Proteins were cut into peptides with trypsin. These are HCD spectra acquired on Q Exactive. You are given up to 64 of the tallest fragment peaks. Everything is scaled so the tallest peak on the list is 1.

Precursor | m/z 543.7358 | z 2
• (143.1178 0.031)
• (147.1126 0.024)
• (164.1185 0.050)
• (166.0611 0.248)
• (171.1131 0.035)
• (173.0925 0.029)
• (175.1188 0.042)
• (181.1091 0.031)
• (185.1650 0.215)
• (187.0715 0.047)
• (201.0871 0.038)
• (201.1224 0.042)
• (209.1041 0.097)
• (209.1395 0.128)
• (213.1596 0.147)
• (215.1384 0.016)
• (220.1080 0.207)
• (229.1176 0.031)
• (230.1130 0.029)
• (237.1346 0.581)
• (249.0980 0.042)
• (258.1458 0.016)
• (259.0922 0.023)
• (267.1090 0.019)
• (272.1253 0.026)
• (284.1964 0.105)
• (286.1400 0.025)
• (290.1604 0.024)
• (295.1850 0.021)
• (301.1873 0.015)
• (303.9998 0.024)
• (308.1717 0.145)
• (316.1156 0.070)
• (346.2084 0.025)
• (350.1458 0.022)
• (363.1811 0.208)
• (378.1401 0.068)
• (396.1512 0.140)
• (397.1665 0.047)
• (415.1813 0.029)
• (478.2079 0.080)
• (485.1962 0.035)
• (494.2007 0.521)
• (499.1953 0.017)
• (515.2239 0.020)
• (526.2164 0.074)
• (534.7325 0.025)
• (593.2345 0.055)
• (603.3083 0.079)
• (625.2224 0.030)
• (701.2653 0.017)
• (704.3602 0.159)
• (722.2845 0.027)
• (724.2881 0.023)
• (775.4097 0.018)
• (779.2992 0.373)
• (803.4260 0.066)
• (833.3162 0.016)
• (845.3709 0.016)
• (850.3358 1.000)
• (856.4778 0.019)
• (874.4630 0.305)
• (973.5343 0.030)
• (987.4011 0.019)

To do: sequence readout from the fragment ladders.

The precursor at m/z 543.7358, charge 2+, has a neutral mass of 1085.457 Da.

y series, read from the C-terminus, beginning at water plus a proton (19.018):
y1 175.1188: +156.1010 = R
y3 363.1811: +188.0623 = a gap that may be G + M, or S + T (this step gives no order)
y4 478.2079: +115.0268 = D
y5 593.2345: +115.0266 = D
y6 722.2845: +129.0500 = E
y7 779.2992: +57.0147 = G
y8 850.3358: +71.0366 = A
y9 987.4011: +137.0653 = H
From the last y ion to the whole peptide (MH+): 99.06 = V

b ladder, starting at 1.007 for a proton, read from the N-terminus:
b2 237.1346: +236.1273 = a gap that may be H + V (this step gives no order)
b3 308.1717: +71.0371 = A
b ion 724.2881: +416.1164 = residues left unassigned
Remainder from the last b ion to MH+ minus water: 344.17 = residues left unassigned

Result: VHAGEDD[188.0623]R, incomplete where a mass is shown.

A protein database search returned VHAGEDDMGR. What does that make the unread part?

188.0623 = MG (calculated 188.062)
Peptide mass: 1085.456 Da (calculated).

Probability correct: 99%
Assigned peaks: 850.3358 is y8, 237.1346 is b2, 494.2007 is y9++, 779.2992 is y7, 363.1811 is y3, 308.1717 is b3, 209.1395 is a2, 209.1041 is int(HA), 478.2079 is y4, 593.2345 is y5, 187.0715 is int(GE), 175.1188 is y1, 485.1962 is y9-H2O++, 181.1091 is int(HA-CO), 722.2845 is y6, 534.7325 is parent-H2O++, 290.1604 is b3-H2O, 724.2881 is b7, 987.4011 is y9, 833.3162 is y8-NH3